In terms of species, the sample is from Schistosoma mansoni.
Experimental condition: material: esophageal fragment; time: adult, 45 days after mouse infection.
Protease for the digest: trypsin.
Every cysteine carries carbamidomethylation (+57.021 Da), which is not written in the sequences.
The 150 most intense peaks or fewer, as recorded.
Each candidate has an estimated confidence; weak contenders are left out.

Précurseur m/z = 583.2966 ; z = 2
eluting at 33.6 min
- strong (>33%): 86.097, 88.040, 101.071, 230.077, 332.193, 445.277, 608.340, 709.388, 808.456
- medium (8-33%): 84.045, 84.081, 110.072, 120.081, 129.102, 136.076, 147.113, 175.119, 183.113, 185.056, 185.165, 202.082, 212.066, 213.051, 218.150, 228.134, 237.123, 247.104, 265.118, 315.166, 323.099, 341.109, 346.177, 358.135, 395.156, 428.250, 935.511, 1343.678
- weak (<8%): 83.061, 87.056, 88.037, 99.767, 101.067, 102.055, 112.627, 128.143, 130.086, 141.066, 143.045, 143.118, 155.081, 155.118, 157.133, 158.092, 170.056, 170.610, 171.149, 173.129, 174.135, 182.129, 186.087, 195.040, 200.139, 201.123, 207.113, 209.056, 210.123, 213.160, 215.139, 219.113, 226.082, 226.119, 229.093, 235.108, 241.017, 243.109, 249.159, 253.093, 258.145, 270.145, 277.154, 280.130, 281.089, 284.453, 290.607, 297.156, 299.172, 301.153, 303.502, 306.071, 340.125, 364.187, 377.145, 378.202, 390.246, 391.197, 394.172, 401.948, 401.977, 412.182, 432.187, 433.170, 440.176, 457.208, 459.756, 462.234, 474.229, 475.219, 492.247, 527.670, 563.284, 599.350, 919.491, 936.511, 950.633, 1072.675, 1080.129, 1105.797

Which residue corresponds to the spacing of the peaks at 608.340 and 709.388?
The match is threonine (T): gap 101.048, residue mass 101.048.

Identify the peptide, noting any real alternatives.
DNQVTYLNAK - confident

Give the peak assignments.
147.113 [y1 +K], 218.150 [y2 +A], 332.193 [y3 +N], 445.277 [y4 +L], 608.340 [y5 +Y], 709.388 [y6 +T], 808.456 [y7 +V], 230.077 [b2 +DN], 358.135 [b3 +Q], 457.208 [b4 +V], 129.102 [y1-H2O], 130.086 [y1-NH3], 200.139 [y2-H2O], 201.123 [y2-NH3], 315.166 [y3-NH3], 428.250 [y4-NH3], 919.491 [y8-NH3], 459.756 [y8-H2O^2], 212.066 [b2-H2O], 213.051 [b2-NH3], 340.125 [b3-H2O], 341.109 [b3-NH3], 440.176 [b4-NH3], 88.040 [a1], 202.082 [a2], 158.092 [internal NA-CO], 186.087 [internal NA], 228.134 [internal QV], 237.123 [internal TY-CO], 243.109 [internal NQ], 249.159 [internal YL-CO], 265.118 [internal TY], 277.154 [internal YL], 299.172 [internal LNA], 346.177 [internal VTY-H2O], 364.187 [internal VTY], 378.202 [internal TYL], 391.197 [internal YLN], 462.234 [internal YLNA], 492.247 [internal QVTY], 84.045 [imm Q-NH3], 84.081 [imm K-NH3], 86.097 [imm L/I], 87.056 [imm N], 101.071 [imm Q], 136.076 [imm Y]